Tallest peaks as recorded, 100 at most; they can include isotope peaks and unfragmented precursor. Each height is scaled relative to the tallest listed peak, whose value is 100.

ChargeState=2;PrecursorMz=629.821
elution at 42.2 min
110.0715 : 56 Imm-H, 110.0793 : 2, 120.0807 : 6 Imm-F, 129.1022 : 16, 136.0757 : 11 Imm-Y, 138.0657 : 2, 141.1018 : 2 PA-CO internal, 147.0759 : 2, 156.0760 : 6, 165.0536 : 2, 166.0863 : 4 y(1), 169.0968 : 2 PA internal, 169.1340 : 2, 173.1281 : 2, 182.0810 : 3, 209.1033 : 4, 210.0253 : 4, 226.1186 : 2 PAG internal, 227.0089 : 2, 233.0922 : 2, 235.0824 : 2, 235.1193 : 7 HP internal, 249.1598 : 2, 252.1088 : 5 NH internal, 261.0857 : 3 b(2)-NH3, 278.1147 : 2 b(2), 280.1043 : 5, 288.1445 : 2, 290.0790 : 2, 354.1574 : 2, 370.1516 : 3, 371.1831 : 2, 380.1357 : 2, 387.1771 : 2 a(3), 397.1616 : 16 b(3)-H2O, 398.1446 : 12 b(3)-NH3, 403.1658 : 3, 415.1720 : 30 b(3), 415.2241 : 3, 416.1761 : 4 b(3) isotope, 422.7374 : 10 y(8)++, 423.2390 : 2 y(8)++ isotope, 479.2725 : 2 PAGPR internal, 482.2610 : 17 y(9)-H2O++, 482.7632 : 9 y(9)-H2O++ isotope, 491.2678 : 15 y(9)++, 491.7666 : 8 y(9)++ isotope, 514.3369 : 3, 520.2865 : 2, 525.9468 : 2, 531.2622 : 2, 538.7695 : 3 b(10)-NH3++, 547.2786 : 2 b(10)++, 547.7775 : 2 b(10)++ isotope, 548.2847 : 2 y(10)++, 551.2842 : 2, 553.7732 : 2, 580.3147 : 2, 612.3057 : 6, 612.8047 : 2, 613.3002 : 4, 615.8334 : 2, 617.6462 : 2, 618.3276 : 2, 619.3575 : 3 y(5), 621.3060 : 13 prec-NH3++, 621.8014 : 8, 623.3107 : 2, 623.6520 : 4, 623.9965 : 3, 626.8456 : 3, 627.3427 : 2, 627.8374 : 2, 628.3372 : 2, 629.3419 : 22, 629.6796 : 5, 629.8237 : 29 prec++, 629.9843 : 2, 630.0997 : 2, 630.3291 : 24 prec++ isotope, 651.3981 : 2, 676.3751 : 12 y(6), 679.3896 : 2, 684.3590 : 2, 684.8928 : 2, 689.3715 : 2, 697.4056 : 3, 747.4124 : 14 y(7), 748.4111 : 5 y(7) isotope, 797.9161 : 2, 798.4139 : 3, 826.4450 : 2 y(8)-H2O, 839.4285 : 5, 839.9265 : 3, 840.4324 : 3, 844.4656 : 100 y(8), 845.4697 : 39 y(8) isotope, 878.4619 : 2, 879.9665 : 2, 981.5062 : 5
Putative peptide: YNHPAGPRTVF - 99%
Formula: C58H83N17O15 | Share of listed intensity explained: 70% | Bonds covered: 7 of 10 | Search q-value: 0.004 | From protein: Mitochondrial pyruvate carrier 2 (MPC2, O95563) | Location: 32-42 | Protein's organism: Homo sapiens | Measured neutral mass: 1257.627 Da

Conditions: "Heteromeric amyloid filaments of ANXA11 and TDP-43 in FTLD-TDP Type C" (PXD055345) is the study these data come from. The sample is from Homo sapiens. Conditions of this sample: material: prefrontal cortex, sarkosyl-insoluble filament extract; clinical group: FTLD-TDP type C; extract: sarkosyl-insoluble, chymotrypsin digest; fraction: 4. Proteolysis was carried out with chymotrypsin. Fragmentation: HCD; instrument: Q Exactive Plus.